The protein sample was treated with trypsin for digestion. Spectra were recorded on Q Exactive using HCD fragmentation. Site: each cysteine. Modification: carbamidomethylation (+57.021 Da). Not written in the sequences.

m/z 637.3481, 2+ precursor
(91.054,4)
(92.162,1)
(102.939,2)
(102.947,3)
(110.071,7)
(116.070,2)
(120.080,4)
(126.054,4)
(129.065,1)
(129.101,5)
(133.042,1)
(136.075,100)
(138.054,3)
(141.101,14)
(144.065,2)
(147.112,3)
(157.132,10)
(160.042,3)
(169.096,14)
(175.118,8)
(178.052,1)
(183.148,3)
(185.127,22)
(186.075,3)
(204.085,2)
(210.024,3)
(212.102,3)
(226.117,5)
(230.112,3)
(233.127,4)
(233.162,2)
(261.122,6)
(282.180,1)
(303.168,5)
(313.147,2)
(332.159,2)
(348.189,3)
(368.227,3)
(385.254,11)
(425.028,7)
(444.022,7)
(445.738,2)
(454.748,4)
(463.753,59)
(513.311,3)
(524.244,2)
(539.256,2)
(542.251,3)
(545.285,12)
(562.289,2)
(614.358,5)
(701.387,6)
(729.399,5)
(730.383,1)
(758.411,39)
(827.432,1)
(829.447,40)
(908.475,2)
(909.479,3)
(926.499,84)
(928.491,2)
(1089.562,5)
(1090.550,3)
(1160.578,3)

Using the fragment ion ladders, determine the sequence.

Neutral precursor mass: 1272.682 Da, from m/z 637.3481 at charge 2+.

y ladder, starting at 19.018 for water plus a proton, read from the C-terminus:
y1 175.118: +156.100 = R
y3 385.254: +210.136 = a gap (could be L/I + P, in either order)
y4 513.311: +128.057 = Q
y5 614.358: +101.047 = T
y6 701.387: +87.029 = S
y7 758.411: +57.024 = G
y8 829.447: +71.036 = A
y9 926.499: +97.052 = P
y10 1089.562: +163.063 = Y
From the last y ion to the intact peptide (MH+): 184.13 = a gap (could be A + L/I, in either order)

b series, N-terminal residue first, counted from a proton (1.007):
b2 185.127: +184.120 = a gap (could be A + L/I, in either order)
b3 348.189: +163.062 = Y

What the steps support is [184.120 Da]YPAGSTQ[210.136 Da]R; they leave the rest open.

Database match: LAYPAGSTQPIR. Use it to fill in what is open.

LA weighs 184.121, for the gap of 184.120.
PI weighs 210.137, for the gap of 210.136.
Whole peptide: calculated 1272.683 Da, measured 1272.682.

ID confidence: 99%
Interpreted peaks: 136.08 = immonium Y; 926.50 = y9; 463.75 = y9(2+); 829.45 = y8; 758.41 = y7; 185.13 = b2; 169.10 = int(PA); 141.10 = int(PA-CO); 545.29 = y10(2+); 385.25 = y3; 157.13 = a2; 175.12 = y1; 261.12 = int(YP); 701.39 = y6; 614.36 = y5; 226.12 = int(QP); 1089.56 = y10; 233.13 = int(YP-CO); 454.75 = y9-H2O(2+); 909.48 = y9-NH3; 513.31 = y4; 542.25 = int(PAGSTQ); 348.19 = b3; 212.10 = int(TQ-H2O); 368.23 = y3-NH3; 230.11 = int(TQ); 332.16 = int(AYP); 313.15 = int(PAGS); 129.07 = int(AG)